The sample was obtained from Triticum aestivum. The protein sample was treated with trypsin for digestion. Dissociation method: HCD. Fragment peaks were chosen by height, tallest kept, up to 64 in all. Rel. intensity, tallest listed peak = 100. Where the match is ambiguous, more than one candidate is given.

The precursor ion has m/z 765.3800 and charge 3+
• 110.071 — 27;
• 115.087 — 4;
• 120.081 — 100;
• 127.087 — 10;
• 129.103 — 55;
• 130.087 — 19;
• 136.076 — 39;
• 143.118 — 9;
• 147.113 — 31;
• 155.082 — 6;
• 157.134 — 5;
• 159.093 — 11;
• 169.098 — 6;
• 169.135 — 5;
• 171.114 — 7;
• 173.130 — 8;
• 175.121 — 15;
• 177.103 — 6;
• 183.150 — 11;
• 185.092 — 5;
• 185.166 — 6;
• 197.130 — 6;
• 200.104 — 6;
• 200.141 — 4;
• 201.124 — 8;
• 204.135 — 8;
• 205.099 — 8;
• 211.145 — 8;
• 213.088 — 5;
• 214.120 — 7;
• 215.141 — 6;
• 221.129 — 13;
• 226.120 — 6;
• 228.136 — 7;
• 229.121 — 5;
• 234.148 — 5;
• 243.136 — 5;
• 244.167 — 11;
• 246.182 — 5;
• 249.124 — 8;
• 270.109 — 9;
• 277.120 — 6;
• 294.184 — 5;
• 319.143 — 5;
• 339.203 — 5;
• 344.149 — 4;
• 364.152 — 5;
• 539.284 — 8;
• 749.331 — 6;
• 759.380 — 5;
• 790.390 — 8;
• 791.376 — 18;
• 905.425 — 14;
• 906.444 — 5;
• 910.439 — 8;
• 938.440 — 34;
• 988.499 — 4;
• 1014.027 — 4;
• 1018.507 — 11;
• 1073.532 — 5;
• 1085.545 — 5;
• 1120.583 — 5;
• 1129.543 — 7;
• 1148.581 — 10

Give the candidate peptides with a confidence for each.
INDRYEFPLQLDLDKDDGK [high, 99%]

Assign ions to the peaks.
imm. F (120.081), y1-H2O (129.103), y1-NH3 (130.087), imm. Y (136.076), y1 (147.113), int(PL-CO) (183.150), a2 (200.141), int(LD-CO) (201.124), y2 (204.135), int(PL) (211.145), b2 (228.136), int(LD) (229.121), int(EF-CO) (249.124), int(EF) (277.120), int(PLQ) (339.203), int(DLD) (344.149), p-H2O(3+) (759.380), y7 (790.390), b6 (791.376), y8 (905.425), b7 (938.440), b16(2+) (988.499), y9 (1018.507), a9 (1120.583), y10-NH3 (1129.543), b9 (1148.581)

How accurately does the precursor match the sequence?
The calculated m/z equals 765.3815; accordingly, the error equals -1.9 ppm.

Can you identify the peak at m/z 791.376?
m/z 791.376: b6, the first 6 residues (INDRYE), charge 1+.